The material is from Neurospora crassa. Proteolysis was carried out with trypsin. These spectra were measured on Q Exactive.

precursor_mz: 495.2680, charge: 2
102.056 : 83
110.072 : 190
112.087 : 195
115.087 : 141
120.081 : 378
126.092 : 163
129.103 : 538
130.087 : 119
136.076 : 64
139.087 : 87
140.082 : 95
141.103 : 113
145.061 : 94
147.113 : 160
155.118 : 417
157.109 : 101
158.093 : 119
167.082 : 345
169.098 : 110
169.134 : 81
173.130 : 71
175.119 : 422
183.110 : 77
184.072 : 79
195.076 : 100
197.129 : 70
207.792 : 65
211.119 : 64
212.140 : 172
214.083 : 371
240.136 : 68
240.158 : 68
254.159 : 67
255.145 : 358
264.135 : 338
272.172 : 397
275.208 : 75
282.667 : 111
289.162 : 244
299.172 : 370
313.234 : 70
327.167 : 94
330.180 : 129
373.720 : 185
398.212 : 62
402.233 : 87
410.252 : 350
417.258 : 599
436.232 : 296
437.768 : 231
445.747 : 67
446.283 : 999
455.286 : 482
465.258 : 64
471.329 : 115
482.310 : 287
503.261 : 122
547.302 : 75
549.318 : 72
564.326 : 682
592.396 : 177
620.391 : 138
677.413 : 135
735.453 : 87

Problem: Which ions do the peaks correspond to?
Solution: {"446.28": "p-H3PO4++", "175.12": "y1", "272.17": "y2", "255.15": "y2-NH3", "410.25": "b4-H3PO4", "482.31": "y4", "112.09": "imm. R-NH3", "620.39": "b6-H3PO4", "158.09": "y1-NH3", "157.11": "y1-H2O", "735.45": "y7-H3PO4", "313.23": "a3", "254.16": "b5-H3PO4++", "211.12": "b2-NH3"}

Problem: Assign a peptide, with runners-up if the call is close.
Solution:
#1 RALS[+79.9663]PLPR | 0.99

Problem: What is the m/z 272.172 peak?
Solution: m/z: 272.172 | Ion: y2 | Description: the last 2 residues (PR), charge 1+

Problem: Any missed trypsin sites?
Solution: After R1; 1 in total.

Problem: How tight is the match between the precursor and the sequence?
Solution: We calculate m/z 495.2682, so the error is -0.5 ppm.